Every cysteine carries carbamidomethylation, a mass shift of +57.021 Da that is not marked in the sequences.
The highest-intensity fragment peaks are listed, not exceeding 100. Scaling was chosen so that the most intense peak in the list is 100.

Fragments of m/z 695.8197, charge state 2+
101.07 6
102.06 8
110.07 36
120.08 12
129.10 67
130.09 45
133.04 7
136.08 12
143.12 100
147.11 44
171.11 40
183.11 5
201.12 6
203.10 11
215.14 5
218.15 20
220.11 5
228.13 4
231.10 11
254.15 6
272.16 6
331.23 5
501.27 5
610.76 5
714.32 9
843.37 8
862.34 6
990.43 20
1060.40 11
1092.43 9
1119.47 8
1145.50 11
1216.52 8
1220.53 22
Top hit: AVTEFESCNLAK and a sodium ion in place of a proton (+21.982 Da), position not fixed by the fragments, probable, 90%
Protein match: Transferrin (O97966)
Location: 26-37
Identified fragments: y_1 = 147.11, y_2 = 218.15, y_3 = 331.23, y_7 = 843.37, y_8 = 990.43, y_9 = 1119.47, y_10 = 1220.53, y_10^2 = 610.76, b_2 = 171.11, b_3 = 272.16, b_9 = 1060.40, y_1-18 = 129.10, y_1-17 = 130.09, y_2-17 = 201.12, b_3-18 = 254.15, a_2 = 143.12, int. TE-28 = 203.10, int. NL = 228.13, int. TE = 231.10, immonium E = 102.06, immonium F = 120.08, immonium C(cam) = 133.04

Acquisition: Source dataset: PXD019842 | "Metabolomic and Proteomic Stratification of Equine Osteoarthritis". Biological source: Equus caballus. Synovial fluid from horses with varying osteoarthritis severity was analysed by label-free proteomics, both native and after ProteoMiner depletion. The study aims to find protein markers that stratify osteoarthritis severity. Sample details: material: synovial fluid; extract: native (no depletion). The proteins had been digested by trypsin. The measurements were made on Q Exactive.